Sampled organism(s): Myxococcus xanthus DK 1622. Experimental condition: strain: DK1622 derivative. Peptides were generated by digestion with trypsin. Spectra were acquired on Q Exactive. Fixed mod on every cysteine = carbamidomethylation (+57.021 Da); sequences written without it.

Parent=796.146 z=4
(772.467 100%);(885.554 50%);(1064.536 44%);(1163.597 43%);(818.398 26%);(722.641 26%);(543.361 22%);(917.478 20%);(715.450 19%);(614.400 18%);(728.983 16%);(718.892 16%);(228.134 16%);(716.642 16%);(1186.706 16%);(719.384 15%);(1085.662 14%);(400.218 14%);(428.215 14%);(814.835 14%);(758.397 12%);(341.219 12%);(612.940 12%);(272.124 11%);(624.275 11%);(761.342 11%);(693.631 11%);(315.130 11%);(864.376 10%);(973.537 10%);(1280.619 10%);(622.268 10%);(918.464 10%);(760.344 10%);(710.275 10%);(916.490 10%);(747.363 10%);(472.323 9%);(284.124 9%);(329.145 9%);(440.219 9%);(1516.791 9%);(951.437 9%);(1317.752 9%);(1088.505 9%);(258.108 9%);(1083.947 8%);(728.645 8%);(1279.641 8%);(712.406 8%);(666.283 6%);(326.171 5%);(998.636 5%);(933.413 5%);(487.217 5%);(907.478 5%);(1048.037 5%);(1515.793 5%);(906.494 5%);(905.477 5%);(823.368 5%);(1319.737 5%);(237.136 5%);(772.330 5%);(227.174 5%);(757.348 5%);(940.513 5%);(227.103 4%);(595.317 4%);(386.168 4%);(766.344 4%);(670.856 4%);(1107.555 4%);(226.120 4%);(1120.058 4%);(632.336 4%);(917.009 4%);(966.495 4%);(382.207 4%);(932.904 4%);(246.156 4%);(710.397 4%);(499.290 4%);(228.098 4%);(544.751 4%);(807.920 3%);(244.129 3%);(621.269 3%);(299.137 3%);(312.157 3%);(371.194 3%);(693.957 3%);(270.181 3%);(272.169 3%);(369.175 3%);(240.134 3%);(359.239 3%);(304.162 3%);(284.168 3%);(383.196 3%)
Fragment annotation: 246.156 (y2+ +AR) | 359.239 (y3+ +L) | 472.323 (y4+ +L) | 543.361 (y5+ +A) | 614.400 (y6+ +A) | 715.450 (y7+ +T) | 772.467 (y8+ +G) | 885.554 (y9+ +L) | 998.636 (y10+ +L) | 1085.662 (y11+ +S) | 1186.706 (y12+ +T) | 1317.752 (y13+ +M) | 1279.641 (y24++) | 258.108 (b3+ +DAA) | 315.130 (b4+ +G) | 386.168 (b5+ +A) | 487.217 (b6+ +T) | 624.275 (b7+ +H) | 951.437 (b10+ +PVM) | 1088.505 (b11+ +H) | 544.751 (b11++) | 814.835 (b16++) | 864.376 (b17++ +V) | 932.904 (b18++ +H) | 622.268 (b18+++) | 728.645 (b21+++ +MTS) | 766.344 (b22+++ +L) | 1107.555 (y21-NH3++) | 226.120 (internal TAA-H2O) | 227.174 (internal LL) | 237.136 (internal VH) | 244.129 (internal TAA) | 728.983 (b21+++ isotope) | 933.413 (b18++ isotope)
Peptide call: DAAGATHPVMHACGHDVHMTSLLGTAALLAR (99%)
Modified residues: only the fixed ones
Formula: C134H217N43O41S3
Explained intensity: 43%
Species: Myxococcus xanthus
Neutral mass: 3180.555 Da
Order not shown by the fragments: D1-A3, P8-M10, A12-D16, A30-R31